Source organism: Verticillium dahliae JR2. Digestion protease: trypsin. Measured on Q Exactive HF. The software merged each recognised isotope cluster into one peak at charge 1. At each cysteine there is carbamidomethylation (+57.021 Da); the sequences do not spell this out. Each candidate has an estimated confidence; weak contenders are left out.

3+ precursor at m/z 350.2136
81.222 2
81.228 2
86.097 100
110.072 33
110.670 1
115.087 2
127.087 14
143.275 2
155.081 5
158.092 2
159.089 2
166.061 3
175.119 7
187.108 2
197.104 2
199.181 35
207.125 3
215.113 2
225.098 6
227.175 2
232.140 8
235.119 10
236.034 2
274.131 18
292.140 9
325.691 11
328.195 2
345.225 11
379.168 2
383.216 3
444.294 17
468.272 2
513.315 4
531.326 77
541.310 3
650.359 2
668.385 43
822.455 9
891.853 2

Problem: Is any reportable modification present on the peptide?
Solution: No, none.

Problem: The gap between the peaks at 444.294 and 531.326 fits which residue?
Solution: Gap: 87.032 | Match: serine (S) | Residue mass: 87.032

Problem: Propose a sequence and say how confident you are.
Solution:
1. LIGPHSVIGR, probability 99%

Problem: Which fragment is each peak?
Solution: 175.12 y1 | 232.14 y2 | 345.23 y3 | 444.29 y4 | 531.33 y5 | 668.39 y6 | 822.46 y8 | 468.27 y9²⁺ | 227.18 b2 | 158.09 y1-NH3 | 215.11 y2-NH3 | 328.20 y3-NH3 | 513.32 y5-H2O | 325.69 y6-H2O²⁺ | 199.18 a2 | 127.09 internal GP-CO | 155.08 internal GP | 187.11 internal SV | 197.10 internal HS-CO | 207.13 internal PH-CO | 225.10 internal HS | 235.12 internal PH | 292.14 internal GPH | 86.10 immonium L/I | 110.07 immonium H

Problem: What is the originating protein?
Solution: Superoxide dismutase [Cu-Zn] (BJF96_g5257, A0A2J8E0L2), residues 107 to 116.

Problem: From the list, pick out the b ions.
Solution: b2.

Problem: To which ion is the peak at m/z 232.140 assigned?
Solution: m/z 232.140 is identified as y2, representing the last 2 residues (GR), charge 1+.

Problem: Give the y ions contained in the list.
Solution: y1, y2, y3, y4, y5, y6, y8 and y9.